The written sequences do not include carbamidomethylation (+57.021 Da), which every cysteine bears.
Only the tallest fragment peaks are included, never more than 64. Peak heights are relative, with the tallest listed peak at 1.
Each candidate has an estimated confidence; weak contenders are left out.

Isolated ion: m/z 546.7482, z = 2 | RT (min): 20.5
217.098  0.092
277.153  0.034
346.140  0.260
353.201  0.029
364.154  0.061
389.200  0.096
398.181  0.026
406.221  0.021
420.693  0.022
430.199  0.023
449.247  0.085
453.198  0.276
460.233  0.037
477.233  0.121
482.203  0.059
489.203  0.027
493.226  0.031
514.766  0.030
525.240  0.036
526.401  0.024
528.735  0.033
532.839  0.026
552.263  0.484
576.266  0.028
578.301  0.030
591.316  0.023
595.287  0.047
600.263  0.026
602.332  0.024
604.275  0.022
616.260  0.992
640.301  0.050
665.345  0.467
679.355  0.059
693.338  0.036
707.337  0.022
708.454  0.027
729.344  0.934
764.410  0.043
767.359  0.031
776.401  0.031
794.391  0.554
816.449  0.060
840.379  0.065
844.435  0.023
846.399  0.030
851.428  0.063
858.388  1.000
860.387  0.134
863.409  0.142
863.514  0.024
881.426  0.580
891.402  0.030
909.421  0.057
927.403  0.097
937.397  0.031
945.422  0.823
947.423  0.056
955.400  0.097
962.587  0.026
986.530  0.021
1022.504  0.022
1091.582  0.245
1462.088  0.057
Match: FSELYMM[Oxidation]R (confidence 60%) or FSELYM[Oxidation]MR (confidence 40%)
Same sequence; the site is what is uncertain.
Annotated peaks (first sequence):
217.098  0.092 "b2-H2O"
277.153  0.034 "?"
346.140  0.260 "b3-H2O"
353.201  0.029 "?"
364.154  0.061 "b3"
389.200  0.096 "y3-CH4SO"
398.181  0.026 "?"
406.221  0.021 "?"
420.693  0.022 "y6-H2O^2+"
430.199  0.023 "?"
449.247  0.085 "?"
453.198  0.276 "y3"
460.233  0.037 "?"
477.233  0.121 "b4"
482.203  0.059 "?"
489.203  0.027 "?"
493.226  0.031 "?"
514.766  0.030 "?"
525.240  0.036 "?"
526.401  0.024 "?"
528.735  0.033 "?"
532.839  0.026 "?"
552.263  0.484 "y4-CH4SO"
576.266  0.028 "?"
578.301  0.030 "?"
591.316  0.023 "?"
595.287  0.047 "?"
600.263  0.026 "?"
602.332  0.024 "?"
604.275  0.022 "?"
616.260  0.992 "y4"
640.301  0.050 "b5"
665.345  0.467 "y5-CH4SO"
679.355  0.059 "?"
693.338  0.036 "?"
707.337  0.022 "?"
708.454  0.027 "?"
729.344  0.934 "y5"
764.410  0.043 "?"
767.359  0.031 "?"
776.401  0.031 "?"
794.391  0.554 "y6-CH4SO"
816.449  0.060 "?"
840.379  0.065 "y6-H2O"
844.435  0.023 "?"
846.399  0.030 "?"
851.428  0.063 "?"
858.388  1.000 "y6"
860.387  0.134 "?"
863.409  0.142 "?"
863.514  0.024 "?"
881.426  0.580 "y7-CH4SO"
891.402  0.030 "?"
909.421  0.057 "?"
927.403  0.097 "y7-H2O"
937.397  0.031 "?"
945.422  0.823 "y7"
947.423  0.056 "?"
955.400  0.097 "?"
962.587  0.026 "?"
986.530  0.021 "?"
1022.504  0.022 "?"
1091.582  0.245 "?"
1462.088  0.057 "?"

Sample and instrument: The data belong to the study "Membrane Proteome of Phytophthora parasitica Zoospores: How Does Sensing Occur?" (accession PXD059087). Derived from Phytophthora nicotianae. Recorded for this sample: material: zoospore flagella membrane fraction; time: zoospore stage; medium: V8 liquid medium, then 2% water agar for 7 days, zoospores released in water; extract: membrane-enriched (Mem-PER), SDS-PAGE gel band in-gel tryptic digest. Proteins were digested with trypsin. The instrument in this experiment was timsTOF Pro.